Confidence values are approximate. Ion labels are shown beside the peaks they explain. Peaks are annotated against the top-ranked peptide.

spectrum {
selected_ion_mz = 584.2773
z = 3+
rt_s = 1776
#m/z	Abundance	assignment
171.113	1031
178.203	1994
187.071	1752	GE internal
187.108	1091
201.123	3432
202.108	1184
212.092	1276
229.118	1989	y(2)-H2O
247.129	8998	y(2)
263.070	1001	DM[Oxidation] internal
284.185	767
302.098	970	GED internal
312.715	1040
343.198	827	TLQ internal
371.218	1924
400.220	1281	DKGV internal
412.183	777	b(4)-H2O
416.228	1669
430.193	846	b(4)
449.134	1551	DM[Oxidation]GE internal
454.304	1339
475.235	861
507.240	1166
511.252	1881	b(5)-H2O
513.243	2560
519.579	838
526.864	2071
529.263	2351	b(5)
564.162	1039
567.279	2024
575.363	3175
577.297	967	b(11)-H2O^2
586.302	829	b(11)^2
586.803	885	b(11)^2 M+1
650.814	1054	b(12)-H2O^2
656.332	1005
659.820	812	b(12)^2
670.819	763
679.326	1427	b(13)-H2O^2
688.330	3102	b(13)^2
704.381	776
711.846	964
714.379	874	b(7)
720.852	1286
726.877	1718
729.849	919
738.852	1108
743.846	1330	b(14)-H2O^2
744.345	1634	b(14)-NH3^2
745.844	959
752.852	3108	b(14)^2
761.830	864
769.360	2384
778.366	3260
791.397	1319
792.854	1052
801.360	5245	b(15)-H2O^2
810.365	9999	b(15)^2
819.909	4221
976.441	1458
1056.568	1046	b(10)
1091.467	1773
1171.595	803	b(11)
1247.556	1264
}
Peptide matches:
  EDKGVGKTLQDM[Oxidation]GEDL (99%)
Modifications: oxidation on M12 | Formula: C71H119N19O30S | Mass error: +0.6 ppm | Species: Physcomitrium patens | Residues whose order the peaks leave open: E1-G4, G6-K7, T8-Q10

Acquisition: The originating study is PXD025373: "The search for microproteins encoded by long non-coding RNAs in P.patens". The sample under study is from Physcomitrium patens. Sample conditions: material: gametophore; extract: endogenous peptides. The peptides went into the measurement without being digested by a protease. Mass spectrometer Q Exactive HF, fragmentation HCD.